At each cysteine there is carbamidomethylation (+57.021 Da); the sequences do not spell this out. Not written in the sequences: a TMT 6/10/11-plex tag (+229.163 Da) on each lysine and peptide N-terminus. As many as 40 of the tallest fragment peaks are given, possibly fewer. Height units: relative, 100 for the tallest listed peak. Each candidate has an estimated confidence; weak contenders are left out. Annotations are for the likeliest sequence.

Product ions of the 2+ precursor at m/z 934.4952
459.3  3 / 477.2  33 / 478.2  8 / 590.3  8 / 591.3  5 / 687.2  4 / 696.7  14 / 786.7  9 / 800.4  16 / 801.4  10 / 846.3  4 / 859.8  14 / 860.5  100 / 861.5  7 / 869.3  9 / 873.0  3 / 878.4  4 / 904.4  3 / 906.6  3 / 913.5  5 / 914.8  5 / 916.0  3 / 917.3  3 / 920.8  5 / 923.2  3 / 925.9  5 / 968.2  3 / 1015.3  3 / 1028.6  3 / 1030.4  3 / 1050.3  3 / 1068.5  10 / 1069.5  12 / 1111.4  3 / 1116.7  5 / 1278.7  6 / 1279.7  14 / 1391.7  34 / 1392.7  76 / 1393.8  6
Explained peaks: y4 = 477.2; y5 +L = 590.3; y9 = 1068.5; b3 +FFY = 687.2; b4 +L = 800.4; b6 +PM = 1028.6; b8 +SY = 1278.7; b9 +L = 1391.7; y4-18 = 459.3; y4 isotope = 478.2; b4 isotope = 801.4
Possible sequences: {"FFYLPMSYLPTFL": "85%"}
Monoisotopic mass: 1866.9833 Da | Mass error: -4.0 ppm | Explained intensity: 29% | Termini: one end was not made by the enzyme | Residues whose order the peaks leave open: F1-Y3, P5-M6, S7-Y8, P10-L13

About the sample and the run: Sample from Rattus norvegicus. Recorded for this sample: strain: Han Wistar (RjHan:WI); time: 12 weeks on diet; diet: CDAA and CSAA animals mixed in one TMT plex. Proteolytic enzyme: trypsin. Fragment spectra were generated by CID and measured on Orbitrap Fusion Lumos. The fragment scans are low resolution (about ±0.5 m/z).